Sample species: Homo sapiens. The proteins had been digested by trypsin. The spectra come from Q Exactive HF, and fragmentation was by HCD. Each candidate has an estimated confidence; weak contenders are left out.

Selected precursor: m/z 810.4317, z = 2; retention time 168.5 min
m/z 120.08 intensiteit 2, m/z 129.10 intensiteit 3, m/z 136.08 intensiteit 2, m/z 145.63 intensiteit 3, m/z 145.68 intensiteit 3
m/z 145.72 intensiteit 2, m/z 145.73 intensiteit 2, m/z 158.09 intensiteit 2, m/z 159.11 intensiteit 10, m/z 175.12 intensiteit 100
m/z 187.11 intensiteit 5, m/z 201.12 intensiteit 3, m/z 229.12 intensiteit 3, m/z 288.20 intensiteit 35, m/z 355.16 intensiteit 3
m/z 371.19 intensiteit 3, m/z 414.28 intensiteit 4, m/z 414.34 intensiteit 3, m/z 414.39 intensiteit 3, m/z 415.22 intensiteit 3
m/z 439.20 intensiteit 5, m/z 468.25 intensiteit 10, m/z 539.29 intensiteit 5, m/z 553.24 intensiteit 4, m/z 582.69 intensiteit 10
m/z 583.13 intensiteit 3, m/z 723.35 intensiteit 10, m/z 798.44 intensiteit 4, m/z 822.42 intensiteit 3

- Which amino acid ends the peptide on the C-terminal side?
  It is arginine (R).

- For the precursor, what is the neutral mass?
  Result 1618.849 Da; calc: (m/z − 1.00728) × 2.

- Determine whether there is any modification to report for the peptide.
  Yes, namely trioxidation on C13.

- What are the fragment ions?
  158.09  y1-NH3
159.11  a2
175.12  y1
187.11  b2
201.12  int(LD-CO)
229.12  int(LD)
288.20  y2
371.19  int(LDAA)
415.22  b4
439.20  y3
539.29  b6-H2O
553.24  y4
723.35  y6
798.44  b8
822.42  y7

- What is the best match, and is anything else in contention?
  SVLDAAQIVGLNC(triox)LR
Conf.: 0.85